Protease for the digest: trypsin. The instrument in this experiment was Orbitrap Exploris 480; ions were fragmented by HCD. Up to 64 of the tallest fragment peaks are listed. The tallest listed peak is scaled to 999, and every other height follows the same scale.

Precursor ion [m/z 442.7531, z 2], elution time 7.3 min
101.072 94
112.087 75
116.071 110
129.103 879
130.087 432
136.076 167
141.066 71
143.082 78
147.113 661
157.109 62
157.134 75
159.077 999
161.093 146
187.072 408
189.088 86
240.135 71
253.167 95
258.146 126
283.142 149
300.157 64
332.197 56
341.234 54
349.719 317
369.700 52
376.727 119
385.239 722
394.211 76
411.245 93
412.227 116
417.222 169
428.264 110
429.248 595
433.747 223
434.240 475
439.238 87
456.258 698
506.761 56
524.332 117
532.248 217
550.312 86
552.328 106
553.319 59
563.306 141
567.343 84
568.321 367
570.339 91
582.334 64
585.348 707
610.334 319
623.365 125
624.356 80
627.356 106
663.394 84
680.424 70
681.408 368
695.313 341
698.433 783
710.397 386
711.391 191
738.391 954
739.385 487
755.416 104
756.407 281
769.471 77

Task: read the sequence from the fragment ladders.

Precursor m/z 442.7531 at 2+ works out to 883.492 Da neutral mass.

The y series goes from the C-terminus, and its starting value is water plus a proton (19.018):
y1 147.113: +128.095 = K
y3 332.197: +185.084 = a gap consistent with A + N, or G + Q
y4 429.248: +97.051 = P
y5 585.348: +156.100 = R
y6 698.433: +113.085 = L/I
y7 769.471: +71.038 = A
Interval from the last y ion to the full peptide (MH+): 115.03 = D

b series (read from the N-terminus; start 1.007, a proton):
b? 187.072: +186.065 = a gap consistent with W, or A + D, or E + G
b? 300.157: +113.085 = L/I
b? 456.258: +156.101 = R
b? 610.334: +154.076 = a gap consistent with G + P
b? 738.391: +128.057 = Q
Subtract the last b ion from the whole peptide (MH+, less water): 128.10 = K

b 610.334 plus y 332.197 differs from the neutral mass plus two protons by 57.02 = G

The match is the peptide DAIRPGQK. Its calculated mass is 883.488 Da. The ladders do not distinguish L from I.

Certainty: secure, 99%
Marked peaks:
- immonium Q, 101.07
- immonium R-NH3, 112.09
- y1-H2O+, 129.10
- y1-NH3+, 130.09
- y1+, 147.11
- a2+, 159.08
- b2+, 187.07
- y2-NH3+, 258.15
- int PGQ, 283.14
- b3+, 300.16
- y3+, 332.20
- y6++, 349.72
- b7++, 369.70
- y7-NH3++, 376.73
- y7++, 385.24
- a4+, 428.26
- y4+, 429.25
- parent-H2O++, 433.75
- parent-NH3++, 434.24
- b4+, 456.26
- y5-NH3+, 568.32
- a6+, 582.33
- y5+, 585.35
- b6+, 610.33
- y6-NH3+, 681.41
- y6+, 698.43
- a7+, 710.40
- b7+, 738.39
- y7+, 769.47